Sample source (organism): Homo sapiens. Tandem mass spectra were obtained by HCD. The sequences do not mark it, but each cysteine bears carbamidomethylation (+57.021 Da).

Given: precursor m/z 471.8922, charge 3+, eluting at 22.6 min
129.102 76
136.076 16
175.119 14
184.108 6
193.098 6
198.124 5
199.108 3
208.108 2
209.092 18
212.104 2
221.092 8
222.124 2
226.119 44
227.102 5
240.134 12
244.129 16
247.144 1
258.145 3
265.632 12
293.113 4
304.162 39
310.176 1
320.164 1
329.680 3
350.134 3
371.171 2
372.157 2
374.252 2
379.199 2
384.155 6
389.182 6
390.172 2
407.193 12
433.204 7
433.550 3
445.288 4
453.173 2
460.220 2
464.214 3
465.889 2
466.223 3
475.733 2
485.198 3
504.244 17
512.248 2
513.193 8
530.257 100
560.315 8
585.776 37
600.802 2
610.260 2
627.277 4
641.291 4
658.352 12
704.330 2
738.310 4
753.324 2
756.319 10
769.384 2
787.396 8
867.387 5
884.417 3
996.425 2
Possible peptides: {"DKYGYEKPEER": "99%"}
Molecular formula: C62H92N16O22
Precursor mass error: -1.7 ppm
Bonds covered: 10 of 10
Annotated peaks: 136.076: immonium Y, 175.119: y1, 193.098: YG-CO internal, 221.092: YG internal, 226.119: b2-H2O, 227.102: b2-NH3, 240.134: EK-H2O internal, 244.129: b2, 258.145: EK internal, 265.632: y4^2+, 293.113: YE internal, 304.162: y2, 329.680: y5^2+, 350.134: GYE internal, 379.199: a3, 384.155: YGY internal, 389.182: b3-H2O, 407.193: b3, 433.204: y3, 433.550: y10^3+, 464.214: b4, 465.889: p-H2O^3+, 466.223: p-NH3^3+, 475.733: y7^2+, 504.244: y8^2+, 512.248: y4-H2O, 530.257: y4, 585.776: y9^2+, 627.277: b5, 658.352: y5, 738.310: b6-H2O, 756.319: b6, 769.384: y6-H2O, 787.396: y6, 867.387: b7-NH3, 884.417: b7